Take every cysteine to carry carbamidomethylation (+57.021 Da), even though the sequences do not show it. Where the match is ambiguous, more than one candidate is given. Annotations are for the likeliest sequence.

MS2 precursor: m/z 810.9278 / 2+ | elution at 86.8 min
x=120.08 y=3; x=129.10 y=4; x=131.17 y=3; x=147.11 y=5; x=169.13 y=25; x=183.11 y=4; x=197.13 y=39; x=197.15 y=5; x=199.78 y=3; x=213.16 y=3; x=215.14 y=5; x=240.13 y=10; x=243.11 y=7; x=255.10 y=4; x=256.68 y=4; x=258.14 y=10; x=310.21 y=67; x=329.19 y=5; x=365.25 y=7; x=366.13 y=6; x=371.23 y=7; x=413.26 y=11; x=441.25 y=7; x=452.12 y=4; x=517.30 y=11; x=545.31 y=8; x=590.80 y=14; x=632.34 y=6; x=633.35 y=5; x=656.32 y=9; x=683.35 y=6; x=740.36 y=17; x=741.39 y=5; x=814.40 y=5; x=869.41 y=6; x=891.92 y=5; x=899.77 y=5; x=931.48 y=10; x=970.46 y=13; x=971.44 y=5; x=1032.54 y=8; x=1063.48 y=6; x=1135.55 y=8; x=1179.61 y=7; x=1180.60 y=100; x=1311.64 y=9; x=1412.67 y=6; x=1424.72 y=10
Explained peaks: 329.19 y3, 683.35 y7, 740.36 y8, 869.41 y9, 970.46 y10, 1180.60 y12, 590.80 y12(2+), 1311.64 y13, 656.32 y13(2+), 1424.72 y14, 197.13 b2, 310.21 b3, 441.25 b4, 169.13 a2, 413.26 a4, 213.16 internal VL, 215.14 internal LT
Candidates, best first:
* PVLMPLTEGPGAEGPR [firm]
Theoretical neutral mass: 1619.8341 Da
Matched intensity: 65%
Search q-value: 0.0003
Protein: Transcription intermediary factor 1-beta (Trim28, Q62318)
Position in protein: 576-591
Measured neutral mass: 1619.841 Da

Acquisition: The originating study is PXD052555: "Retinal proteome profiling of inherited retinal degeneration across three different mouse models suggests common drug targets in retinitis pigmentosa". The specimen is from Mus musculus. Retinal proteomes of inherited retinal degeneration mouse models were compared with age- and sex-matched wild-type mice to find shared disease pathways and possible drug targets in retinitis pigmentosa. This set holds the rd10 cohort reared in darkness to postnatal day 28, then moved to cyclic light and sampled at postnatal day 38, with 6 rd10 and 6 wild-type retinas analysed by data-dependent acquisition. Recorded for this sample: material: retina; genotype: Pde6b rd10 homozygous; health: retinitis pigmentosa model; time: postnatal day 38; setting: dark rearing to postnatal day 28, then cyclic light rearing for 9 days; sex: female. Digestion enzyme: trypsin. The instrument was Q Exactive, and the fragmentation method was HCD.